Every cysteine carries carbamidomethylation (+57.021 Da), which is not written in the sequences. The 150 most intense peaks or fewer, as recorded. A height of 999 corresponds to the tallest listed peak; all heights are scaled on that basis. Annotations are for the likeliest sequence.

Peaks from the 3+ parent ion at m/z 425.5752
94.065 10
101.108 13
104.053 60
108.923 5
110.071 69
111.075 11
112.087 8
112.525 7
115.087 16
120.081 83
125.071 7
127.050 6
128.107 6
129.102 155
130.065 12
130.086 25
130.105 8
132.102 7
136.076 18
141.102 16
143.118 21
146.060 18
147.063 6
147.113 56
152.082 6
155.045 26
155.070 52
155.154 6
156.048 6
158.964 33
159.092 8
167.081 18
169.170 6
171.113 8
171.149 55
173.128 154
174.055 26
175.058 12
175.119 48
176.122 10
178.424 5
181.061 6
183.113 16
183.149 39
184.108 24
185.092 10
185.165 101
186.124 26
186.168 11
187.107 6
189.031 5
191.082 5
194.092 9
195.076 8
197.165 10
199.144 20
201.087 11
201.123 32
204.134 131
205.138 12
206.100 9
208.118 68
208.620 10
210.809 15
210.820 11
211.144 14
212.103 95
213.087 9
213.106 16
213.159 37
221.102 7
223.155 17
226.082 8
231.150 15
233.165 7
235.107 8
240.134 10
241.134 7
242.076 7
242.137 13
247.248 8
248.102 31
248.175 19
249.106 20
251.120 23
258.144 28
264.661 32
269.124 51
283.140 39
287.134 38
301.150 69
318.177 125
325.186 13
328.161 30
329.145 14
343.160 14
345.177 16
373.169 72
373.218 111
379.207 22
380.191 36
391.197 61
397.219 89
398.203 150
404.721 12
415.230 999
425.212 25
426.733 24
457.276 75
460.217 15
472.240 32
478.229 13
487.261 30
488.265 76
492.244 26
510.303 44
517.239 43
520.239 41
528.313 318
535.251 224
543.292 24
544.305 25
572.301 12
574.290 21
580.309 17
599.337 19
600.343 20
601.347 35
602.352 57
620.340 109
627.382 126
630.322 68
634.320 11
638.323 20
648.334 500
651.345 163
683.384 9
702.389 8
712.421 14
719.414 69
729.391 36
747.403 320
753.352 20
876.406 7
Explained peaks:
  415.230 y_4
  648.334 b_6
  747.403 b_7
  528.313 y_5
  535.251 b_5
  129.102 y_1-H2O
  398.203 y_4-NH3
  204.134 y_2
  627.382 y_6
  318.177 y_3
  620.340 a_6
  185.165 int LV-CO
  212.103 int PN
  397.219 y_4-H2O
  120.081 immonium F
  373.169 int DSGL
  301.150 y_3-NH3
  208.118 y_4^2
  630.322 b_6-H2O
  391.197 b_3
  147.113 y_1
  269.124 int PNG
  517.239 b_5-H2O
  183.149 int LP-CO
  213.159 int LV
  729.391 b_7-H2O
  264.661 y_5^2
  258.144 int SGL
  186.124 y_2-H2O
  130.086 y_1-NH3
  184.108 int PN-CO
  143.118 int GL-CO
  248.175 a_2
  213.106 int PN M+1
  460.217 b_4-H2O
  211.144 int LP
  478.229 b_4
  101.108 a_1
  325.186 int LPN
  205.138 y_2 M+1
  186.168 int LV-CO M+1
  240.134 int SGL-H2O
  208.620 y_4^2 M+1
  171.113 int GL
  130.105 y_1-H2O M+1
  187.107 y_2-NH3
First choice: KFDSGLVLPNGK
Confidence in the match: 99%
Modified residues: none | Molecular formula: C58H95N15O17 | Calculated monoisotopic mass: 1273.7030 Da | Intensity explained: 65% | Protein: Cupredoxin (NCAV_1650, A0A2K5AT37) | Species: Candidatus Nitrosocaldus | Residues whose order the peaks leave open: K1-D3

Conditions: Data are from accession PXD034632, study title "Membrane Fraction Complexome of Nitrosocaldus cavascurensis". The sample analysed here came from Candidatus Nitrosocaldus cavascurensis. Experimental condition: material: cell membrane fraction; medium: freshwater medium with 1 mM ammonium chloride and 1 mM pyruvate; setting: bioreactor batch culture at 68 °C, pH 7.0; extract: n-dodecyl-beta-D-maltoside solubilized membrane proteins, blue-native PAGE gel bands. Cleavage enzyme: trypsin. MS used: Q Exactive HF. Where isotope peaks gave a fragment's charge, it was converted to its singly charged m/z.